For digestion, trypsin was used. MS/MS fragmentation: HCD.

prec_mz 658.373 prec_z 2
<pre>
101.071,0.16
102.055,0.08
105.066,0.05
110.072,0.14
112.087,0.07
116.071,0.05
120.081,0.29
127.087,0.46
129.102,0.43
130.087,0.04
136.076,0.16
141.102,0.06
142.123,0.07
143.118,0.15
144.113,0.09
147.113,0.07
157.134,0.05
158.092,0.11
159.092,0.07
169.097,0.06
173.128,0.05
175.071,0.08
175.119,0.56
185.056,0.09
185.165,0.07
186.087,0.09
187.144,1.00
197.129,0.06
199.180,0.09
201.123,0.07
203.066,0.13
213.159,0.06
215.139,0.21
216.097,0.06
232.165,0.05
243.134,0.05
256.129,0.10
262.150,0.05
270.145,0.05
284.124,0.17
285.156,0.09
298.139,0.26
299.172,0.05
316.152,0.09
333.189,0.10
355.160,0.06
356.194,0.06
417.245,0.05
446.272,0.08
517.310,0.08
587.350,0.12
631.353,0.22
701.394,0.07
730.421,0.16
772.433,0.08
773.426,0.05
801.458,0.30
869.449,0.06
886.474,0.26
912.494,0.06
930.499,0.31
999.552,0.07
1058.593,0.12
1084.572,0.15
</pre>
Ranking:
1) TIK(carb)EAVNALASR 85%
2) none of these 15%
PTMs: carbamylation on K3 | Bonds covered: 10 of 11 | Observed mass: 1314.731 Da | Order not fixed by the main ion series: T1-I2
Fragment annotation: y1 +R = 175.119 | y2 +S = 262.150 | y3 +A = 333.189 | y4 +L = 446.272 | y5 +A = 517.310 | y6 +N = 631.353 | y7 +V = 730.421 | y8 +A = 801.458 | y9 +E = 930.499 | b2 +TI = 215.139 | y1-NH3 = 158.092 | y9-H2O = 912.494 | y10-NH3 = 1084.572 | b2-H2O = 197.129 | a2 = 187.144 | internal-AVN = 285.156 | internal-NAL = 299.172 | internal-AVNA = 356.194 | imm(E) = 102.055 | imm(R-NH3) = 112.087